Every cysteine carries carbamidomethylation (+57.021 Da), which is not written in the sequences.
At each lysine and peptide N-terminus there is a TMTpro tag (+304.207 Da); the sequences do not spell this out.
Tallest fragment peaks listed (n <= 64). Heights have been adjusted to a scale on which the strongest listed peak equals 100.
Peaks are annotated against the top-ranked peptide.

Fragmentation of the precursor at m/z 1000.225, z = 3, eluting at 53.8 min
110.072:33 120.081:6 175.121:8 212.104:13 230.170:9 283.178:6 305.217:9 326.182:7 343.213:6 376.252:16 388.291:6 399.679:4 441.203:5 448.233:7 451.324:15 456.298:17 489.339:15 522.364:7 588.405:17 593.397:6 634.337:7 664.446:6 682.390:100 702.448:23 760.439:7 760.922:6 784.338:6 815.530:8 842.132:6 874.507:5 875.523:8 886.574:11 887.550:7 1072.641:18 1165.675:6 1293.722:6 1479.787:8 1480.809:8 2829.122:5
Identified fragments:
ion	m/z
Imm-H	110.072
y1	175.121
int. PN	212.104
intact tag	305.217
y3-NH3	326.182
y3	343.213
b1	376.252
int. PNVH	448.233
y4	456.298
b2	489.339
b3	588.405
y6	682.390
b4	702.448
b12(2+)	760.439
b5	815.530
b6	886.574
b8	1072.641
y11	1165.675
y12	1293.722
y13	1479.787
Peptide: ALVNLAADPNVHWQLLAADPELPAR, 99%
PTMs: only the fixed ones
Calculated mass: 2997.6361 Da
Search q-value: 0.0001
Source protein: Protein HGH1 homolog (Hgh1, Q8C3I8)
Neutral mass: 2997.653 Da
Order taken from the database: A7-D8, P9-H12, L15-D19, P20-E21, P23-A24

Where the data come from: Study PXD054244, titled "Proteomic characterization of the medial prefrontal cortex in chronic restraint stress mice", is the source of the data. In terms of species, the sample is from Mus musculus. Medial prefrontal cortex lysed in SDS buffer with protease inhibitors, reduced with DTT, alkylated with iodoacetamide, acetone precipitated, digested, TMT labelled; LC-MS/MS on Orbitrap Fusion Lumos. Sample details: material: medial prefrontal cortex. Digest: trypsin. Acquisition instrument: Orbitrap Fusion Lumos.